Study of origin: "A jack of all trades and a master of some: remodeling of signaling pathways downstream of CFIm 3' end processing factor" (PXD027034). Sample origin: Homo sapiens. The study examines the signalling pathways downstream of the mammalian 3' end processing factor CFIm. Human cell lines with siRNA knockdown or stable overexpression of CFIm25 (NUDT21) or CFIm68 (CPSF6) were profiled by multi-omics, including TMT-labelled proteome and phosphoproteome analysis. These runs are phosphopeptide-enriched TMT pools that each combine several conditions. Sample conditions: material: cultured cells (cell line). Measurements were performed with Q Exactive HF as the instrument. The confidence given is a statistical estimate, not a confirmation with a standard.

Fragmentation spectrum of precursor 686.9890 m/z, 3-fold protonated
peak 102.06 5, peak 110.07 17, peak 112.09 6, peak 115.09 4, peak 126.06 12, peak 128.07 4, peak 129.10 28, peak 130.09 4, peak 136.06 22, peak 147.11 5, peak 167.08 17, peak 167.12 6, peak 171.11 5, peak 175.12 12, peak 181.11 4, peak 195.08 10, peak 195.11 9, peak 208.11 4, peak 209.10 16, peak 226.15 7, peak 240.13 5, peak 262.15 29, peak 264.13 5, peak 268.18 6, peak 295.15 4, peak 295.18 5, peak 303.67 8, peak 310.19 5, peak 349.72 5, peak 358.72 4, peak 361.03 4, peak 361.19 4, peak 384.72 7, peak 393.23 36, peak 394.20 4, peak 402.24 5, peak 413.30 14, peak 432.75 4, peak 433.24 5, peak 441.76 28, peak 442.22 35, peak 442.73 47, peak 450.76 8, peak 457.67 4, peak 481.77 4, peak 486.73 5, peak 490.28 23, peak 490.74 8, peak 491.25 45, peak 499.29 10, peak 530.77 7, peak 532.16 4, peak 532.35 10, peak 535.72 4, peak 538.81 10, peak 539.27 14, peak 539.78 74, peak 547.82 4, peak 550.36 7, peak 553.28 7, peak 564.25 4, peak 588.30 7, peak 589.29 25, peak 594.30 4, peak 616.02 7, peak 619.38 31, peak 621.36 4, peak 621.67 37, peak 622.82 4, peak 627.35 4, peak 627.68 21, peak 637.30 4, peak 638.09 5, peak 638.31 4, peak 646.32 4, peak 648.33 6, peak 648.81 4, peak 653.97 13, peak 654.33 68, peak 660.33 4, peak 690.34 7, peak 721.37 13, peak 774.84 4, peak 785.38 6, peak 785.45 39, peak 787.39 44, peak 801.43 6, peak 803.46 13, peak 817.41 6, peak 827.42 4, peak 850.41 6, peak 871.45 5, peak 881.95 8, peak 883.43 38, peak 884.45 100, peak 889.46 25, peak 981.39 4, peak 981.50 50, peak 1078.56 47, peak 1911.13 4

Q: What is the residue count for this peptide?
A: Residue count: 17.

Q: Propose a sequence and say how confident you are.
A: {"KRKHS[+79.9663]PS[+79.9663]PPPPTPTESR": "high, 99%"}

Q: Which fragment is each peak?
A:
mz,ion
175.12,y1
262.15,y2
589.29,y5
295.15,y5²⁺
690.34,y6
787.39,y7
394.20,y7²⁺
884.45,y8
442.73,y8²⁺
981.50,y9
491.25,y9²⁺
1078.56,y10
539.78,y10²⁺
413.30,b3
550.36,b4
530.77,y10-H2O²⁺
622.82,y12-H3PO4²⁺
774.84,y14-H3PO4²⁺
268.18,b2-NH3
532.35,b4-H2O
619.38,b5-H3PO4
310.19,b5-H3PO4²⁺
358.72,b6-H3PO4²⁺
883.43,b7-H3PO4
442.22,b7-H3PO4²⁺
490.74,b8-H3PO4²⁺
539.27,b9-H3PO4²⁺
850.41,b15-H3PO4²⁺
654.33,precursor-H3PO4³⁺
167.12,PP-CO internal
195.11,PP internal
102.06,imm. E
110.07,imm. H
112.09,imm. R-NH3

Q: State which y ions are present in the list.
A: y1, y2, y5, y6, y7, y8, y9 and y10.

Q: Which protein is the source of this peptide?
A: SWI/SNF complex subunit SMARCC1 (SMARCC1, Q92922), residues 324 to 340.

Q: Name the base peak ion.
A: The peak at m/z 884.45 belongs to y8, i.e. the last 8 residues (PPTPTESR), charge 1+.

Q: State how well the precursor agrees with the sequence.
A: The theoretical value, m/z 686.9889, yields a relative error of +0.1 ppm.